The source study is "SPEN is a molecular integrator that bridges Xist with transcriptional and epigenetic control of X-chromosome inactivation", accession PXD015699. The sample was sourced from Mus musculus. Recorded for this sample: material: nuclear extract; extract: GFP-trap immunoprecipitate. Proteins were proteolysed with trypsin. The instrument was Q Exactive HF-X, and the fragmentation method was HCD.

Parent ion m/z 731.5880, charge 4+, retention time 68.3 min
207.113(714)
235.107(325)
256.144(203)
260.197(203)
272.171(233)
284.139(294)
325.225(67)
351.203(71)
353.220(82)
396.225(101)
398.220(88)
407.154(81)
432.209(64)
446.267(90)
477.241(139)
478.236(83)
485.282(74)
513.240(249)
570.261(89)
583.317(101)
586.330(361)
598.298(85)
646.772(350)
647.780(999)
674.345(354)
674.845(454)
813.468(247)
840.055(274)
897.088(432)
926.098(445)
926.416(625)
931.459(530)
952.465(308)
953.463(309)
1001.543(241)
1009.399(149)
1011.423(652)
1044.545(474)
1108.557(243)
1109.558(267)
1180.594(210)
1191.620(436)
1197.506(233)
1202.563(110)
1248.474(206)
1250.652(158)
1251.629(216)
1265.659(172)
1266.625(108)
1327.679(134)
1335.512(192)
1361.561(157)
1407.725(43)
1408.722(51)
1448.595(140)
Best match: FSGDLDDQTCREDLHFLFSNHGEIK
ID confidence: 90%
Modifications: none; Elemental formula: C127H187N35O43S; Calculated mass: 2922.3243 Da; Error: -0.5 ppm; Bond coverage: 11 of 24; Species: Mus musculus; Order not fixed by the main ion series: G3-D4, D6-H15, F18-N20, G22-E23
Fragment annotation: 207.113 a2, 235.107 b2, 260.197 y2, 398.220 int(LHF), 407.154 b4, 446.267 y4, 583.317 y5, 897.088 y23 3+, 926.098 y24 3+, 926.416 b24 3+, 931.459 y8, 1044.545 y9, 1191.620 y10, 1202.563 y20 2+